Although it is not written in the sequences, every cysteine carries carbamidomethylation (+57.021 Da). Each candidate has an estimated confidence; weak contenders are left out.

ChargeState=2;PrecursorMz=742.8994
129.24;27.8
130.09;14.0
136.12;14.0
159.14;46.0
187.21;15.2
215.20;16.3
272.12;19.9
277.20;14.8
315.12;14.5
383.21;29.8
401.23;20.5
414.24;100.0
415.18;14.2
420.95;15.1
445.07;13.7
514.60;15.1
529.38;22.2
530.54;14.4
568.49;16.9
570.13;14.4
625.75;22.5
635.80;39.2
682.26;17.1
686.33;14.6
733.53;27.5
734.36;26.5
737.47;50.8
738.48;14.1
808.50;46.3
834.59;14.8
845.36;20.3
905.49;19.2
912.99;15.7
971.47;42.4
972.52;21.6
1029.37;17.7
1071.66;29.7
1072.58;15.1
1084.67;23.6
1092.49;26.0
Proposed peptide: ITWLYAAHN[Deamidated]PAVK
Confidence in the match: almost certain, 99%
Other candidates: none found
Modified residues: deamidation on N9
Calculated monoisotopic mass: 1483.7824 Da
Stretches of unproven order: A7-H8, P10-K13
Fragment matches:
| m/z | ion |
|---|---|
| 129.24 | y1-18 |
| 136.12 | immonium Y |
| 159.14 | immonium W |
| 187.21 | a2 |
| 215.20 | b2 |
| 383.21 | b3-18 |
| 401.23 | b3 |
| 414.24 | y4 |
| 415.18 | y4 13C |
| 529.38 | y5 |
| 635.80 | y11(2+) |
| 686.33 | y12(2+) |
| 737.47 | y7 |
| 738.48 | y7 13C |
| 808.50 | y8 |
| 971.47 | y9 |
| 972.52 | y9 13C |
| 1071.66 | b9 |
| 1072.58 | b9 13C |
| 1084.67 | y10 |

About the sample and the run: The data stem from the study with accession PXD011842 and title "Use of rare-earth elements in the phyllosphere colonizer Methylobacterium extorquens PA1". Species sampled: Methylorubrum extorquens PA1. Sample conditions: strain: PA1; material: bacterial cells; setting: in planta (Arabidopsis thaliana phyllosphere). Enzymatic digestion was performed using trypsin. Note that the data were acquired on Orbitrap Fusion with HCD fragmentation. Expect fragment mass errors of up to 0.5 m/z.